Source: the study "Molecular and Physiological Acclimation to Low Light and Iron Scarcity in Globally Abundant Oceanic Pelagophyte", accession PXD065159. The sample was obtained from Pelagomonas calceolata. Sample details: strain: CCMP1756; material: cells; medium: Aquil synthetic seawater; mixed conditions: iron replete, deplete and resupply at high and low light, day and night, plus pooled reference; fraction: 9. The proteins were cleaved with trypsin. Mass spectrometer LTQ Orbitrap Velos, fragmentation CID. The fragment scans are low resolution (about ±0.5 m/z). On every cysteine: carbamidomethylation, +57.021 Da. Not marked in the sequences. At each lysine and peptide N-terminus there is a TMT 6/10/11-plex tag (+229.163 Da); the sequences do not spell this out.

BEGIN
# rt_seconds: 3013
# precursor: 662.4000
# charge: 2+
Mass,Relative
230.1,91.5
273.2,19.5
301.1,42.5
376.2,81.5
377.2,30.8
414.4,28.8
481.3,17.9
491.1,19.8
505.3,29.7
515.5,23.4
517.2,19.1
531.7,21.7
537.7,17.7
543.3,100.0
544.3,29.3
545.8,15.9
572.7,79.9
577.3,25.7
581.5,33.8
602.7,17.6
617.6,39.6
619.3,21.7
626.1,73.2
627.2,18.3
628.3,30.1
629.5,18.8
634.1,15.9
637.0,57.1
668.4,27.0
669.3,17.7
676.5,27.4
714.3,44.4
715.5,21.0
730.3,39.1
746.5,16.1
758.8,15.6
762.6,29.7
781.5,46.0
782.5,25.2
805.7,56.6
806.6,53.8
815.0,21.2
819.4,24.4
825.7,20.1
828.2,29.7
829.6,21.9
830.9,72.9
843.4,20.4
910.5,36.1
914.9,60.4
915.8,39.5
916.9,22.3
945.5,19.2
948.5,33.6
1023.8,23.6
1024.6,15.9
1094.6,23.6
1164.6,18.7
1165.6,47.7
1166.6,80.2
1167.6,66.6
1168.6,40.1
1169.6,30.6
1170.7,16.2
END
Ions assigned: 376.2 y(1) | 505.3 y(2) | 668.4 y(3) | 781.5 y(4) | 910.5 y(5) | 301.1 b(1) | 543.3 b(3) | 819.4 b(5) | 948.5 b(6) | 273.2 a(1) | 544.3 b(3) 13C | 782.5 y(4) 13C
Top hit: ALELYEK, 99%
Formula: C56[13C]8H104N10[15N]2O17
Calculated monoisotopic mass: 1322.7851 Da
Intensity explained: 22%
Backbone bonds with an ion: 6 of 6
Protein: Uncharacterized protein (PECAL_1P03450, A0A8J2S308)
Organism: Pelagomonas calceolata
Observed mass: 1322.785 Da